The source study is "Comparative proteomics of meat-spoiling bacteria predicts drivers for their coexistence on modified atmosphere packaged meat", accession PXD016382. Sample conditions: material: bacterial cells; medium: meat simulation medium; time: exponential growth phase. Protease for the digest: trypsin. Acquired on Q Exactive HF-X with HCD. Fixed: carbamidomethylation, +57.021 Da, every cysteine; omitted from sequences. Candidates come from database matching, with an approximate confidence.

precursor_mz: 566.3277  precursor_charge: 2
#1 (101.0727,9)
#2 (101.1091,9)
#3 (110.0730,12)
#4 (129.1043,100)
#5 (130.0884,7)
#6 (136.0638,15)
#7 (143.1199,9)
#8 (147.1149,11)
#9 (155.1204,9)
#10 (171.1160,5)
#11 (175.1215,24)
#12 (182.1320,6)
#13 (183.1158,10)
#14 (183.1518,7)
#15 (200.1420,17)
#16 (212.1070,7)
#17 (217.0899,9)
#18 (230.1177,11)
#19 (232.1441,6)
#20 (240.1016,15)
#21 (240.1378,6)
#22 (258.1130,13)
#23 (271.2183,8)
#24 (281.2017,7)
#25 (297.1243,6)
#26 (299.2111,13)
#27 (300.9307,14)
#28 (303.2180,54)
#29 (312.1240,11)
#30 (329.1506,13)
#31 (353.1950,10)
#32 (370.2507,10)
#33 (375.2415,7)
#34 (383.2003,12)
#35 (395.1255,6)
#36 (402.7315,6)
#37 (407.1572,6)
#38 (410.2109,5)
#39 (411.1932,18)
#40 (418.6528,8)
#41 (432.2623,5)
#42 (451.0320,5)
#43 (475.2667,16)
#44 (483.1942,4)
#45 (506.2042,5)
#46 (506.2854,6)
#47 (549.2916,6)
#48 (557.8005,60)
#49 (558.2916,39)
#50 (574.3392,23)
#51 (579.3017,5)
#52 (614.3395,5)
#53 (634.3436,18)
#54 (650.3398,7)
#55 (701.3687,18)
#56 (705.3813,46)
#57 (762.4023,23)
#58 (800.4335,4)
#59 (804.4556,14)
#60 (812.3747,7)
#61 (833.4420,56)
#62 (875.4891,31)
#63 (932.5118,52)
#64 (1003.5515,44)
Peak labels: y1 +R 175.1215, y3 +TV 375.2415, y4 +M 506.2854, y5 +Q 634.3436, y6 +Q 762.4023, y7 +A 833.4420, y8 +V 932.5118, y9 +A 1003.5515, b2 +KA 200.1420, b3 +V 299.2111, b4 +A 370.2507, b2-H2O 182.1320, b2-NH3 183.1158, b3-H2O 281.2017, a1 101.1091, a3 271.2183, immonium Q 101.0727
ID: KAVAQQMTVR, 99%
PTMs: none
Formula: C47H86N16O14S
Backbone bonds with an ion: 8 of 9
From protein: Chromosome partitioning protein ParB (parB, A0A1D2LMS2)
Another precursor seems to contribute: QEAVMVGDKR (2+, m/z 566.80): b2 258.1130, y2 303.2180, b3 329.1506, y4 475.2667, y5 574.3392, y6 705.3813, y7 804.4556, y8 875.4891